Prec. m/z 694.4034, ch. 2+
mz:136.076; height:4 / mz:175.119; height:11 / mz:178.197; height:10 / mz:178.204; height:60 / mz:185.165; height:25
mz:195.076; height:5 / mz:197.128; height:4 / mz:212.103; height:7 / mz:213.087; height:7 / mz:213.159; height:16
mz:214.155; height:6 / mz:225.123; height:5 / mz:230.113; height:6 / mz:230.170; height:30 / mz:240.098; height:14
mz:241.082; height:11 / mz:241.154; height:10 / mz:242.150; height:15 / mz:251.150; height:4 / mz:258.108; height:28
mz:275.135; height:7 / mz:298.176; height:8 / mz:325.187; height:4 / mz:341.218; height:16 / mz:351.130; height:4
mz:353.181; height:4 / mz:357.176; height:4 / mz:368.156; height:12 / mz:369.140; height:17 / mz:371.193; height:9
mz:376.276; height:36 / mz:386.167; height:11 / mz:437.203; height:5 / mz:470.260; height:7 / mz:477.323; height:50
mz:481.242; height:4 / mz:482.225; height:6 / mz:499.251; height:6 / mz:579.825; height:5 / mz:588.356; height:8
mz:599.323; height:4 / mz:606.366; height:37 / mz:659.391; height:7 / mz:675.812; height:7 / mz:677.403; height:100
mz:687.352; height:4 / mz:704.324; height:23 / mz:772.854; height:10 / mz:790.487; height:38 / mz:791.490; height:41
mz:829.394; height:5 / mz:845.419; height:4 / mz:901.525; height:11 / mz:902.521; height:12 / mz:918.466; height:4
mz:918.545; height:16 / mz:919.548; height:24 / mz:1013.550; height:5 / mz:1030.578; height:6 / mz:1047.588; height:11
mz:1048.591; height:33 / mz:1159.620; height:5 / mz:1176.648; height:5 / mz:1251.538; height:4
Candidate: VLQEQIAETK[+229.1629]
Confidence: 99%
Modifications: a TMT 6/10/11-plex tag on K10
Molecular formula: C58[13C]4H107N14[15N]O20
Calculated monoisotopic mass: 1386.7921 Da
Explained intensity: 58%
Bond coverage: 8 of 9
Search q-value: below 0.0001
Source protein: GRIP and coiled-coil domain-containing protein 1 (Gcc1, Q9D4H2)
Explained peaks: 376.276 = y1, 477.323 = y2, 606.366 = y3, 677.403 = y4, 790.487 = y5, 918.545 = y6, 1047.588 = y7, 213.159 = b2, 341.218 = b3, 470.260 = b4, 588.356 = y3-18, 659.391 = y4-18, 901.525 = y6-17, 185.165 = a2, 214.155 = int. LQ-28, 230.113 = int. QE-28, 240.098 = int. QE-18, 242.150 = int. LQ, 258.108 = int. QE, 353.181 = int. LQE-18, 368.156 = int. QEQ-18, 371.193 = int. LQE, 386.167 = int. QEQ, 499.251 = int. LQEQ, 230.170 = cleaved tag, 902.521 = y6-17 M+1

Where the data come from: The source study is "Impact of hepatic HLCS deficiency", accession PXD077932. Material from Mus musculus was analysed. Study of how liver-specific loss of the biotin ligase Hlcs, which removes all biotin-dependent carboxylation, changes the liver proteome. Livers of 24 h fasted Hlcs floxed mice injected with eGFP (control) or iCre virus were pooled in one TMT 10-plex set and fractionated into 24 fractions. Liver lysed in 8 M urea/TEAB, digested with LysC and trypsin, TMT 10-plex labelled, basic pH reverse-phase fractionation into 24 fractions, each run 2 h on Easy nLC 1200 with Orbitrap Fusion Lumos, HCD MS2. Experimental condition: run type: fraction series; material: liver; genotype: Hlcs floxed; time: 24 h fasted; tmt mix: eGFP-injected control and iCre-injected Hlcs liver knockout; fraction: 24. The protein sample was treated with trypsin for digestion. The measurements used Orbitrap Fusion Lumos as the mass spectrometer and HCD for fragmentation.